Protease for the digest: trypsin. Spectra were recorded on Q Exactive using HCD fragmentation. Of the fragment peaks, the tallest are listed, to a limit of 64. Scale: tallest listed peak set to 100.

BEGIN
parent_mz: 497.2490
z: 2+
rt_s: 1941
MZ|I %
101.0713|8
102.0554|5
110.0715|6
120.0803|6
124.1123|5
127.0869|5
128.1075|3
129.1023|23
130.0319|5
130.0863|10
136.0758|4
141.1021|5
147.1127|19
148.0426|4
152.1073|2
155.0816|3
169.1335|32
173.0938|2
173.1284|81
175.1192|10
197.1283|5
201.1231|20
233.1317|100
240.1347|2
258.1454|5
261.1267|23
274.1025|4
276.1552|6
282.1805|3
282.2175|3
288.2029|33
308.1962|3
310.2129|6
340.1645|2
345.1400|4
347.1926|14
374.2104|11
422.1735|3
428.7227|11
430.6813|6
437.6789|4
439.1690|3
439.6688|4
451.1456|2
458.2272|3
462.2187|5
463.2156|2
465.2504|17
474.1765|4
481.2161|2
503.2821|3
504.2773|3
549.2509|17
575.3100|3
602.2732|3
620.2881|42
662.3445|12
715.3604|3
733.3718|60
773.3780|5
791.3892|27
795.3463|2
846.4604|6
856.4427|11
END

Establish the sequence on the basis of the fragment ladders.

Precursor m/z = 497.2490, charge = 2+, neutral mass = 992.483 Da.

From the C-terminus, the y series, with water plus one proton (19.018) as its origin:
y1 147.1127: +128.0949 = K
y2 276.1552: +129.0425 = E
y3 347.1926: +71.0374 = A
y4 462.2187: +115.0261 = D
y5 549.2509: +87.0322 = S
y6 620.2881: +71.0372 = A
y7 733.3718: +113.0837 = L/I
y8 846.4604: +113.0886 = L/I
From: last y ion; to: whole peptide (MH+); difference: 147.03 = M(+15.99)

b ladder (N-terminus first), start = proton (1.007):
b2 261.1267: +260.1194 = a gap, perhaps L/I + M(+15.99), or P + Y
b3 374.2104: +113.0837 = L/I

The match is M(+15.99)ILASDAEK (calculated mass 992.485 Da). Caveat: nothing in these steps tells L from I.

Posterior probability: 0.99
Matched peaks: {"233.13": "a2", "733.37": "y7", "620.29": "y6", "261.13": "b2", "129.10": "y1-H2O", "147.11": "y1", "465.25": "precursor-CH4SO²⁺", "549.25": "y5", "347.19": "y3", "374.21": "b3", "130.09": "y1-NH3", "276.16": "y2", "310.21": "b3-CH4SO", "846.46": "y8", "258.15": "y2-H2O", "462.22": "y4", "197.13": "b2-CH4SO", "102.06": "Imm-E", "345.14": "internal-ASDA", "274.10": "internal-ASD", "715.36": "y7-H2O", "602.27": "y6-H2O"}
Another precursor seems to contribute: TVESATDIR (2+), giving y1 175.12, b2 201.12, y2 288.20, y4 504.28, y5 575.31, y6 662.34, y7 791.39